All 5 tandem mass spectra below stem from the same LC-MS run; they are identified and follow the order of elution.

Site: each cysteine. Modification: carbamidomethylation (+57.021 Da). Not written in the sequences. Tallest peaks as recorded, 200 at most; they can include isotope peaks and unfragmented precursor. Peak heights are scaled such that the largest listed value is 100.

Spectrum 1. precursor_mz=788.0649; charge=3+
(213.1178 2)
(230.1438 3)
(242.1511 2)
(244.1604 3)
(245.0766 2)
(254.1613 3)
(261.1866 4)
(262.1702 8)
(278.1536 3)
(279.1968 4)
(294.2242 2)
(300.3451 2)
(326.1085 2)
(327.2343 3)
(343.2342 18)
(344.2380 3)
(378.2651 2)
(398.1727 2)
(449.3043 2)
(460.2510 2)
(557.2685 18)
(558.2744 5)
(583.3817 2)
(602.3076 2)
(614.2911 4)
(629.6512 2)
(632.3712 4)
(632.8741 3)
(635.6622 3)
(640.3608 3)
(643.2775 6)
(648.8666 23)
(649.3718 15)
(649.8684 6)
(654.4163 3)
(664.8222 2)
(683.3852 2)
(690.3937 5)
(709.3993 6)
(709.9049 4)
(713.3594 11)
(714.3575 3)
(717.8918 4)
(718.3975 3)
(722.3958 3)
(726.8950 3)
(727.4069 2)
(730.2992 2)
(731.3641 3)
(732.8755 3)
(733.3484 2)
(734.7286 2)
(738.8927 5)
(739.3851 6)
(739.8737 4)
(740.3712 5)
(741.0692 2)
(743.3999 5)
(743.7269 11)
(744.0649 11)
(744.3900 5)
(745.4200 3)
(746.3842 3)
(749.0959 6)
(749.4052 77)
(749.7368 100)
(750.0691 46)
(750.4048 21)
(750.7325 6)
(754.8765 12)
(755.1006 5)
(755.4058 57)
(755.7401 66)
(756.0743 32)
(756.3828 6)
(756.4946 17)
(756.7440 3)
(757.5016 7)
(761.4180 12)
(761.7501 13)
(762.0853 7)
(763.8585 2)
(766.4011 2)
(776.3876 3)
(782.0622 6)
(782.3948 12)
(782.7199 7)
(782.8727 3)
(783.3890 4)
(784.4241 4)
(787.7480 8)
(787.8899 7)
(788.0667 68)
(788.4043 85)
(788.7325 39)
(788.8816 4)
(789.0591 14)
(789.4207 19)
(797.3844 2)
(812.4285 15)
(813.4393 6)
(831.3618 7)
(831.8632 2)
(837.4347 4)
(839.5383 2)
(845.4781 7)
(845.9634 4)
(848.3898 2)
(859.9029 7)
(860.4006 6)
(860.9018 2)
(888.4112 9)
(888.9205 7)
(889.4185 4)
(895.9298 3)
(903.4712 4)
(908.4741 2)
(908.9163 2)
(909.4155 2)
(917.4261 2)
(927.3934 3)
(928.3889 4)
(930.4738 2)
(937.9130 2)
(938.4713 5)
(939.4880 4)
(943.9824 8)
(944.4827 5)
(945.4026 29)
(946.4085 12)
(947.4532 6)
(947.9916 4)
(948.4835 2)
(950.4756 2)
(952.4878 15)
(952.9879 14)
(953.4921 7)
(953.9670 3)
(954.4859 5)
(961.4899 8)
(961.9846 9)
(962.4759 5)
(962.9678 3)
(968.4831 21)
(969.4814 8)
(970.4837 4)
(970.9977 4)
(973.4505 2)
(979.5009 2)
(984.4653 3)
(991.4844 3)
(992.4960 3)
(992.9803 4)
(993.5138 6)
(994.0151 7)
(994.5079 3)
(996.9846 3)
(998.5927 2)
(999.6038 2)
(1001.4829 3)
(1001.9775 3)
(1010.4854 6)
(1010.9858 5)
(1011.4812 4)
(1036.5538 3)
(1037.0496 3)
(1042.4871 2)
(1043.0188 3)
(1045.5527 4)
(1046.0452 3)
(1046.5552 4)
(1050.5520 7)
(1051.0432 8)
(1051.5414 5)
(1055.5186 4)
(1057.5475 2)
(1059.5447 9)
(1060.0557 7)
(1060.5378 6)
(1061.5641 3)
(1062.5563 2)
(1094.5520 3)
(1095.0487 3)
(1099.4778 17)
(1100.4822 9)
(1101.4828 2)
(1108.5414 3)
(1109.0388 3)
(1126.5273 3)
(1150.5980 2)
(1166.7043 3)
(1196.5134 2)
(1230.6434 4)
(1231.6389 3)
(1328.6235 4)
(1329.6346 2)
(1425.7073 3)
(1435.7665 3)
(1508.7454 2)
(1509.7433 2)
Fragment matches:
279.1968,y2
378.2651,y3
449.3043,y4
756.4946,y7
632.3712,y11++
709.3993,y13++
961.4899,y18++
1043.0188,y19++
278.1536,b2
643.2775,b5
730.2992,b6
831.3618,b7
945.4026,b8
1099.4778,b10
1196.5134,b11
1425.7073,b13
713.3594,b13++
992.9803,b18++
261.1866,y2-H2O
262.1702,y2-NH3
839.5383,y8-H3PO4
460.2510,y8-H2O++
583.3817,y11-H3PO4++
952.4878,y18-H2O++
927.3934,b8-H2O
928.3889,b8-NH3
1508.7454,b14-H3PO4
754.8765,b14-H3PO4++
908.4741,b17-H3PO4++
943.9824,b18-H3PO4++
984.4653,b18-NH3++
993.5138,b19-H3PO4++
1057.5475,b20-H3PO4++
755.4058,precursor-H3PO4+++
782.0622,precursor-H2O+++
782.3948,precursor-NH3+++
327.2343,PPK(+4) internal
632.8741,y11++ isotope
709.9049,y13++ isotope
755.7401,precursor-H3PO4+++ isotope
756.0743,precursor-H3PO4+++ 2nd isotope
757.5016,y7 isotope
944.4827,b18-H3PO4++ isotope
946.4085,b8 isotope
952.9879,y18-H2O++ isotope
953.4921,y18-H2O++ 2nd isotope
961.9846,y18++ isotope
994.0151,b19-H3PO4++ isotope
994.5079,b19-H3PO4++ 2nd isotope
1100.4822,b10 isotope
1101.4828,b10 2nd isotope
1509.7433,b14-H3PO4 isotope
Candidate peptides:
1. R(+6)DYSDSTNPGPPK(+4)T(ph)PPIAVQK(+4) (0.90)
Species: Homo sapiens

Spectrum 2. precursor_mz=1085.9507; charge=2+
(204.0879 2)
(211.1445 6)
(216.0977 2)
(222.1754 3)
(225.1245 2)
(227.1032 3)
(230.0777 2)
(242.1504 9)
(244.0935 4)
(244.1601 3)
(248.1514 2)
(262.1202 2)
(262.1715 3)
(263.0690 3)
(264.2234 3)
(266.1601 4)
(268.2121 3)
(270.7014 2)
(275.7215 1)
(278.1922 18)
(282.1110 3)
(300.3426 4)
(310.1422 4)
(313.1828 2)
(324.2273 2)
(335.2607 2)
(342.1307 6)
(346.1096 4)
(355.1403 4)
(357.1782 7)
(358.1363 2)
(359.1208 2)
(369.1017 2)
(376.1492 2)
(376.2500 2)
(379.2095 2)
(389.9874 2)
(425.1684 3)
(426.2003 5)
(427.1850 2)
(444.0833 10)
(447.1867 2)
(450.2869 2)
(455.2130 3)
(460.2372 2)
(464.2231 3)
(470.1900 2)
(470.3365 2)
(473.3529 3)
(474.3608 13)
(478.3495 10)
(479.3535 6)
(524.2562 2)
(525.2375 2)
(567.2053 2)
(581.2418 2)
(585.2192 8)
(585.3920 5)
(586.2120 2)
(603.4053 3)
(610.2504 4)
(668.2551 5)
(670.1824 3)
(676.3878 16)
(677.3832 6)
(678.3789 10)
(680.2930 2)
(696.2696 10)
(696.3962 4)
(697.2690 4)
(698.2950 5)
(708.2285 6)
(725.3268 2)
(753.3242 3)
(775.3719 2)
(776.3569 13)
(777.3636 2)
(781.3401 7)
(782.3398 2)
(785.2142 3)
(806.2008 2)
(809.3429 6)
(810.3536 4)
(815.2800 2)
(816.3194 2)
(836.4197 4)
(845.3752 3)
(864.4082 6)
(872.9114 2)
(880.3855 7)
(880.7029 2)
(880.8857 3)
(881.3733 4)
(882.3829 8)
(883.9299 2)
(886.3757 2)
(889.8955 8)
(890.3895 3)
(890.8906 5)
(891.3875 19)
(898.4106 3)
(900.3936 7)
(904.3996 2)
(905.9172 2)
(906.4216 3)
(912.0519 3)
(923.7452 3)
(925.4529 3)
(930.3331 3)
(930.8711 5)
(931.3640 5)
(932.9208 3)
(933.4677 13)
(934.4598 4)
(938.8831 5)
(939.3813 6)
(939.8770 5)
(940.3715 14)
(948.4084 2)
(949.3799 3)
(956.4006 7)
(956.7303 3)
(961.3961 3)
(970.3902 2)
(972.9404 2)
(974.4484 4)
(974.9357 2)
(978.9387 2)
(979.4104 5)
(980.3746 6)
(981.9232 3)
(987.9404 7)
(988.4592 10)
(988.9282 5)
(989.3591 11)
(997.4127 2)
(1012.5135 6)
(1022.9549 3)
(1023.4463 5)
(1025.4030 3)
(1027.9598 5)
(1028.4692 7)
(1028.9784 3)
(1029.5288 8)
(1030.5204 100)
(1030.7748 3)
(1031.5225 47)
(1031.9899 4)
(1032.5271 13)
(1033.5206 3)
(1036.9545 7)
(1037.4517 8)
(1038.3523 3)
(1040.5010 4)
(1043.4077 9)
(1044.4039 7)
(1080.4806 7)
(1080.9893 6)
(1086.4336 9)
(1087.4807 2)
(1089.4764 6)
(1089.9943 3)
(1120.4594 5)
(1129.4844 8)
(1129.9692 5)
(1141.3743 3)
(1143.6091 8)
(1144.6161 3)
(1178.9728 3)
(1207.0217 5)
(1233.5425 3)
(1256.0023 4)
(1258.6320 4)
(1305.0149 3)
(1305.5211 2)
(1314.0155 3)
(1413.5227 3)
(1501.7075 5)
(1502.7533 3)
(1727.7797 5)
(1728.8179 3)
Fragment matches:
222.1754,y2
335.2607,y3
450.2869,y4
676.3878,y6
836.4197,y7
933.4677,y8
1030.5204,y9
1143.6091,y10
1258.6320,y11
1501.7075,y13
1727.7797,y15
864.4082,y15++
263.0690,b2
444.0833,b3
670.1824,b5
785.2142,b6
1141.3743,b9
1012.5135,y9-H2O
905.9172,y16-H3PO4++
346.1096,b3-H3PO4
815.2800,b7-H3PO4
930.3331,b8-H3PO4
1043.4077,b9-H3PO4
1036.9545,precursor-H3PO4++
342.1307,PED internal
357.1782,QDL internal
359.1208,DQD internal
455.2130,PEDI internal
470.1900,PEDQ internal
581.2418,PPCPE internal
585.2192,PEDQD internal
696.2696,PPCPED internal
697.2690,PPCPED internal isotope
906.4216,y16-H3PO4++ isotope
1031.5225,y9 isotope
1032.5271,y9 2nd isotope
1037.4517,precursor-H3PO4++ isotope
1044.4039,b9-H3PO4 isotope
1144.6161,y10 isotope
Candidate peptides:
1. M(ox)DT(ph)PEDQDLPPCPEDIAK(+4) (0.99)
Species: Homo sapiens

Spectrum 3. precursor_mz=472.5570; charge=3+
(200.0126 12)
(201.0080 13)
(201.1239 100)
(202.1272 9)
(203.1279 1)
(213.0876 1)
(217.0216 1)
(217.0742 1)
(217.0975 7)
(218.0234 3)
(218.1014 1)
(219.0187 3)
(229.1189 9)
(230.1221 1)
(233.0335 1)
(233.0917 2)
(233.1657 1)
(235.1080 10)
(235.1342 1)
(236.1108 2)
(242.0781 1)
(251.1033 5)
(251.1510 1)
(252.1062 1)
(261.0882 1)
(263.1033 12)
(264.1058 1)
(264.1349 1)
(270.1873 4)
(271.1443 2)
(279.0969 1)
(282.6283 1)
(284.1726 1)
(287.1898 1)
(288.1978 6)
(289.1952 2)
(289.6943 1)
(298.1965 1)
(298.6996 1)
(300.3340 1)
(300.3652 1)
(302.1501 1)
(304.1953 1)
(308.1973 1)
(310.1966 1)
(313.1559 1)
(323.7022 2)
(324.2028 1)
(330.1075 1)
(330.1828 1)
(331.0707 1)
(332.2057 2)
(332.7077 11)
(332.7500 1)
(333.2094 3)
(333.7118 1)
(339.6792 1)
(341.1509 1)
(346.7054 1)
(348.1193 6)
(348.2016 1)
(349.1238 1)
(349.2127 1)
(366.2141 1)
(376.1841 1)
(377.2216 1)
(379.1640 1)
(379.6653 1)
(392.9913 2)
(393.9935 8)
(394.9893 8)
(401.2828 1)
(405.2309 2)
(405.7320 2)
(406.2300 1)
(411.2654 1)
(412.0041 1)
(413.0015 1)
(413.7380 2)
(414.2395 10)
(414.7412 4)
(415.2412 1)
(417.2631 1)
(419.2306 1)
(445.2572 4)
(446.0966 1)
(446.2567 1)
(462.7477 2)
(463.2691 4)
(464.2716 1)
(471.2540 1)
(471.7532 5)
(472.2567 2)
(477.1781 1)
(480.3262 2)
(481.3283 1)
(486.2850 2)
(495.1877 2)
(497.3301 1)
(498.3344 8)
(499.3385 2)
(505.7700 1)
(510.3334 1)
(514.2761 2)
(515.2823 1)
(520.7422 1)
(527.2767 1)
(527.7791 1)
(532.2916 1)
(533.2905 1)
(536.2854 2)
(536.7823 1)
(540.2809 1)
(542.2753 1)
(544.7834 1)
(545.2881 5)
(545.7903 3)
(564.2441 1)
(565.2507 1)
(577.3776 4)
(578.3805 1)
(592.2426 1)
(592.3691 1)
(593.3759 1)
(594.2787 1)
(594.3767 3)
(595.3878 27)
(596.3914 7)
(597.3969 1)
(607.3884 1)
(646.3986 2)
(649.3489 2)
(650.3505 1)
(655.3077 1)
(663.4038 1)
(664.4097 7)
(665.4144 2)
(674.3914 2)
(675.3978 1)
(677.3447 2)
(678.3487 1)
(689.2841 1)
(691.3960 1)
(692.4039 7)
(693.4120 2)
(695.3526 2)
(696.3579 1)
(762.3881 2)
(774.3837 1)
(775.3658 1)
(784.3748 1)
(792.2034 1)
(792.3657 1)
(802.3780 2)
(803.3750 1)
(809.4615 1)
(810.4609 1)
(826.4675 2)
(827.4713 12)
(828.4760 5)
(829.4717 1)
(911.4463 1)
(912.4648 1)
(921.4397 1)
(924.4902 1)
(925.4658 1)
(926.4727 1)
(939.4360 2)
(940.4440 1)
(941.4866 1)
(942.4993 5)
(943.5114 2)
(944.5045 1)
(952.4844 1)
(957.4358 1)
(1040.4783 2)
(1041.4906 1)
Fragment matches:
288.1978,y2
401.2828,y3
498.3344,y4
595.3878,y5
298.1965,y5++
762.3881,y6
1040.4783,y8
520.7422,y8++
594.2787,y9++
229.1189,b2
376.1841,b3
270.1873,y2-H2O
480.3262,y4-H2O
664.4097,y6-H3PO4
332.7077,y6-H3PO4++
827.4713,y7-H3PO4
414.2395,y7-H3PO4++
942.4993,y8-H3PO4
545.2881,y9-H3PO4++
201.1239,a2
235.1080,FD-CO internal
251.1033,DY-CO internal
251.1510,LH internal
263.1033,FD internal
279.0969,DY internal
308.1973,PPL internal
331.0707,YS(ph) internal
348.2016,PLH internal
445.2572,PPLH internal
446.0966,DYS(ph) internal
202.1272,a2 isotope
203.1279,a2 2nd isotope
230.1221,b2 isotope
236.1108,FD-CO internal isotope
252.1062,DY-CO internal isotope
264.1058,FD internal isotope
298.6996,y5++ isotope
333.2094,y6-H3PO4++ isotope
333.7118,y6-H3PO4++ 2nd isotope
414.7412,y7-H3PO4++ isotope
415.2412,y7-H3PO4++ 2nd isotope
446.2567,PPLH internal isotope
481.3283,y4-H2O isotope
499.3385,y4 isotope
545.7903,y9-H3PO4++ isotope
596.3914,y5 isotope
597.3969,y5 2nd isotope
665.4144,y6-H3PO4 isotope
828.4760,y7-H3PO4 isotope
829.4717,y7-H3PO4 2nd isotope
1041.4906,y8 isotope
Candidate peptides:
1. DLFDYS(ph)PPLHK(+4) (0.99)
Species: Homo sapiens

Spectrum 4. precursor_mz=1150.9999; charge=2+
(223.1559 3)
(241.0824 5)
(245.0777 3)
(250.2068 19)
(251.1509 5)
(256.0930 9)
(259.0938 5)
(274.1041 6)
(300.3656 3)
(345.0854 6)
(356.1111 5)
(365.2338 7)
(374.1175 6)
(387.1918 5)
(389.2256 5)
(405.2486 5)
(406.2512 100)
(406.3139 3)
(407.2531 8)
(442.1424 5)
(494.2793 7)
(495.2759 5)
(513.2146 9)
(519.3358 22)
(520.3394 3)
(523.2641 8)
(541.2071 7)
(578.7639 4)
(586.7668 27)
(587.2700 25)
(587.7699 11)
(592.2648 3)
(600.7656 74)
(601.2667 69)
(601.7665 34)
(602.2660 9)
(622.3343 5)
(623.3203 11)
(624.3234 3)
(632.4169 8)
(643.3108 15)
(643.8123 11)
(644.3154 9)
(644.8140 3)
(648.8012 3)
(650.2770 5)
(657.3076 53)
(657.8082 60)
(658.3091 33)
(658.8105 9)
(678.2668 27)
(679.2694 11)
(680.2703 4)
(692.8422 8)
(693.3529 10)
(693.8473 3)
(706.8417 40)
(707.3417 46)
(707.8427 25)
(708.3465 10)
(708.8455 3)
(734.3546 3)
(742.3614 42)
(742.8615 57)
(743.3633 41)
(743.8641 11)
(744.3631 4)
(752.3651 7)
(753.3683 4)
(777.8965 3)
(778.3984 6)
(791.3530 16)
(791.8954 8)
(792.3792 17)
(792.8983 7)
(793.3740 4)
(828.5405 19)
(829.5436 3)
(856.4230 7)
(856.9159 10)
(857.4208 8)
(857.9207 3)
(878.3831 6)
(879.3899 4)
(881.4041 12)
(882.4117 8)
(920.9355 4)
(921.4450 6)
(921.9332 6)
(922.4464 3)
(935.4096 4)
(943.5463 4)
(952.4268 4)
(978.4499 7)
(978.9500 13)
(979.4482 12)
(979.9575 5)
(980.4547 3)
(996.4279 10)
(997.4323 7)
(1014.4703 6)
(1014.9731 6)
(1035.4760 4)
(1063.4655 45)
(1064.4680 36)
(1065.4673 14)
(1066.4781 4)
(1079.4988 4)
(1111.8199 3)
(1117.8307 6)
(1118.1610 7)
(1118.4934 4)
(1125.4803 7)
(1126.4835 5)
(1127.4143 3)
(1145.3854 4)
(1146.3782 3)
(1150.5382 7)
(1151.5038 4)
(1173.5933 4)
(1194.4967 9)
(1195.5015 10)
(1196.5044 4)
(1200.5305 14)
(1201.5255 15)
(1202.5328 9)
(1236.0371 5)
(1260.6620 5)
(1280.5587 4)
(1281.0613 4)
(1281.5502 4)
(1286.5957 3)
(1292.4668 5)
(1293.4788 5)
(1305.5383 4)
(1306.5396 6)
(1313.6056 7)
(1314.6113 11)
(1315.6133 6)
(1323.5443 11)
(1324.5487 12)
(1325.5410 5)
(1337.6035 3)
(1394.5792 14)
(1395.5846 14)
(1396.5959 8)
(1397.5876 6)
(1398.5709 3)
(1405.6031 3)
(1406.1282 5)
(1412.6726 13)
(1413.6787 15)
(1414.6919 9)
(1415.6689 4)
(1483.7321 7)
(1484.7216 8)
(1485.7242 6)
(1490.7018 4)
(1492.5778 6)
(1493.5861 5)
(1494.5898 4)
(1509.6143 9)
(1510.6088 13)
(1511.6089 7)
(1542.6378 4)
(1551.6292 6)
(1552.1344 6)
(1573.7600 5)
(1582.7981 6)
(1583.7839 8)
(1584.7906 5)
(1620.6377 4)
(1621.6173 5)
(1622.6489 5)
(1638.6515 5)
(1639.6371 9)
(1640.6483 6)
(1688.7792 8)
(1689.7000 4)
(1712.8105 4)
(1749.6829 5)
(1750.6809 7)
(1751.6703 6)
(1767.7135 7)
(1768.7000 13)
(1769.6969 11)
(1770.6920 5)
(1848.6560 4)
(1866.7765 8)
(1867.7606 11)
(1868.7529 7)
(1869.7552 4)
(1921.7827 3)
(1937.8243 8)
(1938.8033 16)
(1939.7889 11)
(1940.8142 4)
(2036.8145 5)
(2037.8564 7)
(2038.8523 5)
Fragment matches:
406.2512,y4
519.3358,y5
632.4169,y6
828.5405,y8
1260.6620,y12
1490.7018,y14
1014.4703,y18++
274.1041,b3
387.1918,b4
389.2256,y4-NH3
1573.7600,y15-H3PO4
1688.7792,y16-H3PO4
256.0930,b3-H2O
407.2531,y4 isotope
520.3394,y5 isotope
829.5436,y8 isotope
1014.9731,y18++ isotope
Candidate peptides:
1. DSALQDT(ph)DDSDDDPVLIPGAR(+6) (0.85)
Species: Homo sapiens

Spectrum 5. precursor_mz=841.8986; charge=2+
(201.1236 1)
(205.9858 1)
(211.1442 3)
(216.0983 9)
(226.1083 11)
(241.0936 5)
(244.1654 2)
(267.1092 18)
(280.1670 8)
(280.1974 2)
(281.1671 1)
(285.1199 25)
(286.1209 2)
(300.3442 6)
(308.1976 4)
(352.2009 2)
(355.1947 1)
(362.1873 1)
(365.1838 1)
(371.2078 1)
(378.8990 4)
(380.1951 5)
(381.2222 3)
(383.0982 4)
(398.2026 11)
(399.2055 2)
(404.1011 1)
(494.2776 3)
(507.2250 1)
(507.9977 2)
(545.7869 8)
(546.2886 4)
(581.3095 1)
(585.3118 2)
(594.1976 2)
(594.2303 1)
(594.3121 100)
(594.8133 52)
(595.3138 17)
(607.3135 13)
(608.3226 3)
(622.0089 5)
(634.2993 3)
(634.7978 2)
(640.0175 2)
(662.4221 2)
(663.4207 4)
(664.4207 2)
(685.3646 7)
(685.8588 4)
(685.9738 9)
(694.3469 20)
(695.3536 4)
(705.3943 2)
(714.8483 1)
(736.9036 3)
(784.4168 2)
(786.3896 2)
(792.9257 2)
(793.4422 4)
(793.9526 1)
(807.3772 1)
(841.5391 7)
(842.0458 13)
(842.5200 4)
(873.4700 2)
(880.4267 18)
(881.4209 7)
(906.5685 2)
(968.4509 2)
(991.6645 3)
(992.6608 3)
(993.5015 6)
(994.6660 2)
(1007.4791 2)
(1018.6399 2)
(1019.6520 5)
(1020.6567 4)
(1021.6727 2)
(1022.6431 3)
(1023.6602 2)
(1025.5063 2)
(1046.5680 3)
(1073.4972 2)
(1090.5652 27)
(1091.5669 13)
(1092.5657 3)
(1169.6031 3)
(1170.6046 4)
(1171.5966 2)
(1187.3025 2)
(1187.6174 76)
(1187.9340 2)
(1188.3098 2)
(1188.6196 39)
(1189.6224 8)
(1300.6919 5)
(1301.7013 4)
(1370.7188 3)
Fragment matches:
381.2222,y3
607.3135,y5
694.3469,y6
880.4267,y7
993.5015,y8
1090.5652,y9
545.7869,y9++
1187.6174,y10
594.3121,y10++
1300.6919,y11
216.0983,b2
383.0982,b3
1169.6031,y10-H2O
585.3118,y10-H2O++
685.3646,y12-H3PO4++
285.1199,b3-H3PO4
398.2026,b4-H3PO4
705.3943,b7-H3PO4
211.1442,LP internal
308.1976,LPP internal
494.2776,PPLW internal
581.3095,PPLWS internal
286.1209,b3-H3PO4 isotope
399.2055,b4-H3PO4 isotope
546.2886,y9++ isotope
594.8133,y10++ isotope
595.3138,y10++ 2nd isotope
608.3226,y5 isotope
695.3536,y6 isotope
1091.5669,y9 isotope
1092.5657,y9 2nd isotope
1170.6046,y10-H2O isotope
1188.6196,y10 isotope
1189.6224,y10 2nd isotope
1301.7013,y11 isotope
Candidate peptides:
1. NTS(ph)LPPLWSPEAER(+6) (0.98)
Species: Homo sapiens

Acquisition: The sample was prepared from Homo sapiens. The study asks why CD22BBz CAR T-cells respond poorly to antigen-low leukemia, using SILAC phosphoproteomics. CD22BBz CAR Jurkat cells were co-incubated for 15 minutes with NALM6 cells expressing wild-type or low CD22. Heavy and light CAR-Jurkat cells were mixed per replicate, with label-flip in two of four replicates. Recorded for this sample: strain: Jurkat (CD22BBz CAR clone) co-incubated with NALM6; material: cells; time: 15 min co-incubation; extract: phosphopeptides (TiO2 and Fe-NTA enrichment); fraction: high pH fraction 6. For digestion, trypsin was used. The spectra come from Q Exactive HF-X, and fragmentation was by HCD.